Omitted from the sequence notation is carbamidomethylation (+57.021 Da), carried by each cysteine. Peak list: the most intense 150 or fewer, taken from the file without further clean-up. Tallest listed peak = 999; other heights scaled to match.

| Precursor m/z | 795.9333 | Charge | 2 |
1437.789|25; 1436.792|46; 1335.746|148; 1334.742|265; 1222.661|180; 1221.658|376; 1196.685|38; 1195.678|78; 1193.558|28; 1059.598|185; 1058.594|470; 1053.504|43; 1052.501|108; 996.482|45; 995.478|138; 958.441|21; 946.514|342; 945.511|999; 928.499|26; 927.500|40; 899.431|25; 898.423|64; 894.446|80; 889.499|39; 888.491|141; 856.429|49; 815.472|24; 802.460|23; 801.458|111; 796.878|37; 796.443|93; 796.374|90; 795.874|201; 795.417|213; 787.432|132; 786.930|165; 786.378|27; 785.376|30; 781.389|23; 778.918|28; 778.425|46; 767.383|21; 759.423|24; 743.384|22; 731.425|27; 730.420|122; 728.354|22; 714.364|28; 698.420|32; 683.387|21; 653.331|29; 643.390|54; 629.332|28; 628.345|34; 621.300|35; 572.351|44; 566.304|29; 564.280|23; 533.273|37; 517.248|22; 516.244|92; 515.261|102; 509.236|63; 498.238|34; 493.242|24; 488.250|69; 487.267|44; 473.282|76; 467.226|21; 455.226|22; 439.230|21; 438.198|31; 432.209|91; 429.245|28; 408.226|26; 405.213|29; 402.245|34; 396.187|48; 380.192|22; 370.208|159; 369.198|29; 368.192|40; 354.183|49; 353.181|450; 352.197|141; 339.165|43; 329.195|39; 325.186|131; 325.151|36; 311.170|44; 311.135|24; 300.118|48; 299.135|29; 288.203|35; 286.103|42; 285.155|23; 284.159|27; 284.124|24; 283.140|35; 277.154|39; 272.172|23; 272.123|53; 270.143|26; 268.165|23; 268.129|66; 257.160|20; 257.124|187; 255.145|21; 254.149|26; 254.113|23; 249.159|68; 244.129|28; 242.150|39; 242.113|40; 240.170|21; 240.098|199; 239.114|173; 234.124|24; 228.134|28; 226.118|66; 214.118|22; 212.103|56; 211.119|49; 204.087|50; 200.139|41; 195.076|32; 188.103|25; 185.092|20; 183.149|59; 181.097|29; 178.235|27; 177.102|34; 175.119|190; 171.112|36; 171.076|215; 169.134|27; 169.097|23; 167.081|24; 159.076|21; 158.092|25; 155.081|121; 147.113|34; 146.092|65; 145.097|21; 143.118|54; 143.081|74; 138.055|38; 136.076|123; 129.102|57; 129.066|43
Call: QQLYIGSASAVAQVR
How sure: 99%
Formula: C69H115N21O22
Calculated mass: 1589.8526 Da
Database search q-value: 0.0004
Protein match: Semaphorin-3E (SEMA3E, O15041)
Location: 501-515
Protein's organism: Homo sapiens
Order not fixed by the main ion series: Q13-V14
Annotated peaks: 136.076 -> imm. Y, 143.118 -> internal-IG-CO, 158.092 -> y(1)-NH3+, 159.076 -> internal-SA, 171.112 -> internal-IG, 175.119 -> y(1)+, 200.139 -> internal-QV-CO, 228.134 -> internal-QV, 239.114 -> b(2)-H2O+, 240.098 -> b(2)-NH3+, 242.150 -> internal-QL, 249.159 -> internal-LY-CO, 257.124 -> b(2)+, 257.160 -> y(2)-NH3+, 277.154 -> internal-LY, 352.197 -> b(3)-H2O+, 353.181 -> b(3)-NH3+, 354.183 -> b(3)-NH3+ isotope, 370.208 -> b(3)+, 402.245 -> y(3)+, 405.213 -> internal-QLY, 473.282 -> y(4)+, 515.261 -> b(4)-H2O+, 516.244 -> b(4)-NH3+, 517.248 -> b(4)-NH3+ isotope, 533.273 -> b(4)+, 572.351 -> y(5)+, 628.345 -> b(5)-H2O+, 629.332 -> b(5)-NH3+, 643.390 -> y(6)+, 730.420 -> y(7)+, 731.425 -> y(7)+ isotope, 786.930 -> p-H2O++, 787.432 -> p-H2O++ isotope, 801.458 -> y(8)+, 802.460 -> y(8)+ isotope, 888.491 -> y(9)+, 889.499 -> y(9)+ isotope, 927.500 -> y(10)-H2O+, 928.499 -> y(10)-H2O+ isotope, 945.511 -> y(10)+, 946.514 -> y(10)+ isotope, 1058.594 -> y(11)+, 1059.598 -> y(11)+ isotope, 1221.658 -> y(12)+, 1222.661 -> y(12)+ isotope, 1334.742 -> y(13)+, 1335.746 -> y(13)+ isotope

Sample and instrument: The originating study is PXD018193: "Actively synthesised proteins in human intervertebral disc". The biological source of the sample is Homo sapiens. Sample details: material: annulus fibrosus; treatment: ex vivo explant culture with heavy arginine and lysine in hypoxia (1% oxygen); time: 7 days; medium: arginine- and lysine-free alpha-MEM with 10% dialysed FBS, Arg6 and Lys4. Digestion: trypsin. These are HCD spectra acquired on Orbitrap Fusion Lumos.